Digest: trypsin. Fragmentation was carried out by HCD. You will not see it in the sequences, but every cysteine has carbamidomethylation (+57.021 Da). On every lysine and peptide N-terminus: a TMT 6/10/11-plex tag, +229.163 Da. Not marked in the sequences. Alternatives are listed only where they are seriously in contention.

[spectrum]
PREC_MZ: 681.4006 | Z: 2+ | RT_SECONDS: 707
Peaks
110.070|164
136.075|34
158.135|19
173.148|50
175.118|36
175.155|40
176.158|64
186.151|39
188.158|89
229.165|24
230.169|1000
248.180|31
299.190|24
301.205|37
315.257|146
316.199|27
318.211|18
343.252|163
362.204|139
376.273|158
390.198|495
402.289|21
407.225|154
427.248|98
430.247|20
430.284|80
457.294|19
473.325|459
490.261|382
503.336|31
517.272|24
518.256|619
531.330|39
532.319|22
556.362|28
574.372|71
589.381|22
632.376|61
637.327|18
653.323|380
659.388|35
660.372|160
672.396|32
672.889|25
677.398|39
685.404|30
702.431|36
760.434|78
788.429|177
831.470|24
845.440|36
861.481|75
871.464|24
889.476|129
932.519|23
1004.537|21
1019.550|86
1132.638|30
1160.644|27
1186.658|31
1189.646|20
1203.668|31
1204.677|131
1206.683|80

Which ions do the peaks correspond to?
376.273 [y1], 473.325 [y2], 574.372 [y3], 702.431 [y4], 831.470 [y5], 932.519 [y6], 1019.550 [y7], 343.252 [b1], 430.284 [b2], 531.330 [b3], 660.372 [b4], 788.429 [b5], 889.476 [b6], 556.362 [y3-18], 685.404 [y4-17], 871.464 [b6-18], 315.257 [a1], 402.289 [a2], 503.336 [a3], 632.376 [a4], 760.434 [a5], 861.481 [a6], 672.396 [precursor-18(2+)], 672.889 [precursor-17(2+)], 230.169 [cleaved tag]

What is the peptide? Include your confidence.
* LSTEQTPK | 0.99

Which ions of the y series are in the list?
y1, y2, y3, y4, y5, y6 and y7.

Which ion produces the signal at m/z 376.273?
That peak, m/z 376.273, is y1: the last residue (K), charge 1+.